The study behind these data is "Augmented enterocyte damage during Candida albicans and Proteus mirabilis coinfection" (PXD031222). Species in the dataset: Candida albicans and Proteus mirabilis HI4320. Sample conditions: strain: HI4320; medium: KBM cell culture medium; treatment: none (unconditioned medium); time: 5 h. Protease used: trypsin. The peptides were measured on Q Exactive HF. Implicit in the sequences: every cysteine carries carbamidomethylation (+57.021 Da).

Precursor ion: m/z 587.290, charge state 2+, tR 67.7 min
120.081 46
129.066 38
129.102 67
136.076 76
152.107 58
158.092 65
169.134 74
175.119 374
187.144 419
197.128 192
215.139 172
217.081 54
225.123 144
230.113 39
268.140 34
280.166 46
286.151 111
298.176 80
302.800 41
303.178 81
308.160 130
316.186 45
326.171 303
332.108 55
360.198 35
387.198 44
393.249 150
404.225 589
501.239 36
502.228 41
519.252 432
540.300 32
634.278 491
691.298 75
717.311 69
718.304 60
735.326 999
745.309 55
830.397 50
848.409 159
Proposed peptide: [Gln->pyro-Glu]-QLTLTDDTQR
Reliability: very strong, 99%
Modified residues: cyclisation to pyroglutamate on the N-terminus | Chemical formula: C48H80N14O20 | Calculated monoisotopic mass: 1172.5673 Da | Bonds covered: 8 of 9 | Protein: Aspartate--ammonia ligase (asnA, B4F0D5) | Residues: 264-273 | Species: Proteus mirabilis | Neutral mass: 1172.565 Da | Residues whose order the peaks leave open: Q1-L2
Labelled peaks:
  158.092 y1-NH3
  175.119 y1
  187.144 int LT-CO
  197.128 a2
  215.139 int LT
  217.081 int TD
  225.123 b2
  230.113 int TQ
  286.151 y2-NH3
  298.176 a3
  303.178 y2
  308.160 b3-H2O
  316.186 int TLT
  326.171 b3
  332.108 int TDD
  387.198 y3-NH3
  404.225 y3
  501.239 y4-H2O
  502.228 y4-NH3
  519.252 y4
  540.300 b5
  634.278 y5
  717.311 y6-H2O
  718.304 y6-NH3
  735.326 y6
  830.397 y7-H2O
  848.409 y7